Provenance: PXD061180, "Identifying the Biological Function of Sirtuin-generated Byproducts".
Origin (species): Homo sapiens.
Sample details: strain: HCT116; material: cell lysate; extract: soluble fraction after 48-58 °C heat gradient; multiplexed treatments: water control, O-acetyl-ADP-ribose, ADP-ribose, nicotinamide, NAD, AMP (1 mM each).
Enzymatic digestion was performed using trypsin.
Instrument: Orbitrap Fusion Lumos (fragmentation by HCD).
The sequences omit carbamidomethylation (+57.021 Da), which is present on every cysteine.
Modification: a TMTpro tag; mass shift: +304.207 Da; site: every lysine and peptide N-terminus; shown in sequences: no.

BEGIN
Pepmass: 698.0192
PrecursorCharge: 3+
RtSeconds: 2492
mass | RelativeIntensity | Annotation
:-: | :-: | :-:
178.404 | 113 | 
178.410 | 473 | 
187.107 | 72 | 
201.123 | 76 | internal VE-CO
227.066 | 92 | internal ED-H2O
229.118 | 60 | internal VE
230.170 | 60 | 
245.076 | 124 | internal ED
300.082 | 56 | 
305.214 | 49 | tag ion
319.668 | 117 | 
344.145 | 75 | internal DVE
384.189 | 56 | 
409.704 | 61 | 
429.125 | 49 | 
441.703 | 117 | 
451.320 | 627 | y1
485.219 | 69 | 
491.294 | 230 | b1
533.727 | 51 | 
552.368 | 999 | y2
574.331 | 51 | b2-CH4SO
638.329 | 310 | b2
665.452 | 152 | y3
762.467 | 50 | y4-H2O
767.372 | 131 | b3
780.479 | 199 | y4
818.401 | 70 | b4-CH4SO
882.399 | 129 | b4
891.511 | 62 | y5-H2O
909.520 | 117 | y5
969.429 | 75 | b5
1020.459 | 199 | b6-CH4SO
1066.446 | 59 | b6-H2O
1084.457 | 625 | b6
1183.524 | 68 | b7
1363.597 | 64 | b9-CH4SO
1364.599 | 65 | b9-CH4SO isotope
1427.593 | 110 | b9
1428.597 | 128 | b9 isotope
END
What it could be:
1) WM[+15.9949]EDSDVEDLTK 99%
Modifications: oxidation on M2
Chemical formula: C78[13C]14H144N16[15N]4O32S
Calculated mass: 2091.0327 Da
Bonds covered: 11 of 11
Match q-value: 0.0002
Precursor neutral mass: 2091.036 Da